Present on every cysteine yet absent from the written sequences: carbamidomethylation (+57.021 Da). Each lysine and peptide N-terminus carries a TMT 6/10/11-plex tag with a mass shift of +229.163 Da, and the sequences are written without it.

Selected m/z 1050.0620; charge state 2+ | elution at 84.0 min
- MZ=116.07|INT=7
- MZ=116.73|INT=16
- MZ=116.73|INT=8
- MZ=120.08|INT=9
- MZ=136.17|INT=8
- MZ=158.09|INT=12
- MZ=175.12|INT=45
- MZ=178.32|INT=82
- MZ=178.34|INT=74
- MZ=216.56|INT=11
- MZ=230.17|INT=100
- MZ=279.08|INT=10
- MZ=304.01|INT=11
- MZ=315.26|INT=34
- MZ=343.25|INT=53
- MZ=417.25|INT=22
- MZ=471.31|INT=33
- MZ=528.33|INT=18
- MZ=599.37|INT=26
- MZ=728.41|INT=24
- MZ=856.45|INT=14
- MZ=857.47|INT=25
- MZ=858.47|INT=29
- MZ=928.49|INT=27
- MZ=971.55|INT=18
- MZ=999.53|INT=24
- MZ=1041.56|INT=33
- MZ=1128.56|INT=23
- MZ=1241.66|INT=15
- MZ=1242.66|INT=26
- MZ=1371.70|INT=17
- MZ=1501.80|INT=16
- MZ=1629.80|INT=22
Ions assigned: y1 175.12, y3 417.25, y7 858.47, y8 971.55, y11 1242.66, y12 1371.70, b1 343.25, b2 471.31, b3 528.33, b4 599.37, b5 728.41, b6 857.47, b7 928.49, b8 999.53, b9 1128.56, b10 1241.66, y1-17 158.09, a1 315.26, parent-17(2+) 1041.56, cleaved tag 230.17
Likeliest peptide: LQGAEEAAELQLAELER - firm, 99%
PTMs: only the fixed ones
Molecular formula: C87[13C]4H152N23[15N]O32
Theoretical neutral mass: 2098.1109 Da
Precursor mass error: -0.7 ppm
Share of listed intensity explained: 68%
Bonds covered: 12 of 16
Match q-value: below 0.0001
Measured neutral mass: 2098.109 Da
Residues whose order the peaks leave open: Q11-E14, L15-E16

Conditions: The sample was sourced from Homo sapiens. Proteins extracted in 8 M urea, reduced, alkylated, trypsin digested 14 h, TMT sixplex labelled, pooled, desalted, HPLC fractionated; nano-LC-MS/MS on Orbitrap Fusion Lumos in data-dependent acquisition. Sample details: material: cultured cells. enzyme=trypsin. Tandem mass spectra were obtained on Orbitrap Fusion Lumos by means of HCD fragmentation.